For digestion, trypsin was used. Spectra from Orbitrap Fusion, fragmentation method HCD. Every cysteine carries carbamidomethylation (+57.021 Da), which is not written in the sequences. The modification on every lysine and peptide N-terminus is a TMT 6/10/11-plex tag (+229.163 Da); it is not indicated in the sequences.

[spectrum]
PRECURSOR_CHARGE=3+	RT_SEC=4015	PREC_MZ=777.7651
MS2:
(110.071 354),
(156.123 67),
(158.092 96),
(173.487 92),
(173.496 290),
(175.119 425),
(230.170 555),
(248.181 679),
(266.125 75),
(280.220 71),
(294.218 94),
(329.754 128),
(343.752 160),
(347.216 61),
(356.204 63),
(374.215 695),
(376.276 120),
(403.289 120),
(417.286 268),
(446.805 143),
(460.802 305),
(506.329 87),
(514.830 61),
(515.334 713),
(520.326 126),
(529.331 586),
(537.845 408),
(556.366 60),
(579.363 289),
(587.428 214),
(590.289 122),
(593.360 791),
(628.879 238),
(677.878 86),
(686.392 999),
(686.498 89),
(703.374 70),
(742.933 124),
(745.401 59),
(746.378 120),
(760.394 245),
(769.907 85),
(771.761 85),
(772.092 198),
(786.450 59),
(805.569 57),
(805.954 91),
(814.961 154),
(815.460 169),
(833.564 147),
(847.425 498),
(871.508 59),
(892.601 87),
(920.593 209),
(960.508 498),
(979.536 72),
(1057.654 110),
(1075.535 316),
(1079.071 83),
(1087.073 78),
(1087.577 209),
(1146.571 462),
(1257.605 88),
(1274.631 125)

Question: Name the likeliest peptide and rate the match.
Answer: {"KVFSHQADLSGITDQAR": "99%"}

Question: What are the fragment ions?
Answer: 175.119 is y1, 374.215 is y3, 590.289 is y5, 703.374 is y6, 760.394 is y7, 847.425 is y8, 960.508 is y9, 1075.535 is y10, 1146.571 is y11, 1274.631 is y12, 587.428 is b1, 294.218 is b1++, 686.498 is b2, 343.752 is b2++, 833.564 is b3, 417.286 is b3++, 920.593 is b4, 460.802 is b4++, 1057.654 is b5, 529.331 is b5++, 593.360 is b6++, 628.879 is b7++, 686.392 is b8++, 742.933 is b9++, 786.450 is b10++, 814.961 is b11++, 871.508 is b12++, 979.536 is b14++, 158.092 is y1-NH3, 356.204 is y3-H2O, 1257.605 is y12-NH3, 520.326 is b5-H2O++, 677.878 is b8-NH3++, 805.954 is b11-H2O++, 805.569 is a3, 892.601 is a4, 771.761 is prec-H2O+++, 772.092 is prec-NH3+++, 266.125 is internal-HQ, 110.071 is Imm-H, 230.170 is whole tag, 815.460 is b11++ M+1

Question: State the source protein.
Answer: Serpin domain-containing protein (A0A8D0PGG6), residues 378 to 394; the same sequence is also encoded elsewhere (other genes: 24).